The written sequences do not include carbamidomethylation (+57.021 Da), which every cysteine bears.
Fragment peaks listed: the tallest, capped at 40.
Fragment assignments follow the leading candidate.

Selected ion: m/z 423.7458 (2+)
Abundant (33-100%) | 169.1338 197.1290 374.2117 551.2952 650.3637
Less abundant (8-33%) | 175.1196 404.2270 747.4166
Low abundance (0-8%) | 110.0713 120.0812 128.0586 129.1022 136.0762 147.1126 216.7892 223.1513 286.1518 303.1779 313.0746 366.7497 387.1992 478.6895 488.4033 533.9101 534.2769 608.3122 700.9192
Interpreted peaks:
  175.1196 y1+
  303.1779 y2+
  404.2270 y3+
  551.2952 y4+
  650.3637 y5+
  747.4166 y6+
  374.2117 y6++
  197.1290 b2+
  286.1518 y2-NH3+
  387.1992 y3-NH3+
  169.1338 a2+
  120.0812 F immonium
Matches:
- VPVFTQR, probability 0.99
PTMs: none
Monoisotopic mass: 845.4759 Da
Intensity explained: 93%
Backbone bonds with an ion: 6 of 6
Precursor neutral mass: 845.477 Da
Residues the ladder does not order: none

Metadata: Sample source (organism): Homo sapiens. Peptides were fragmented with HCD.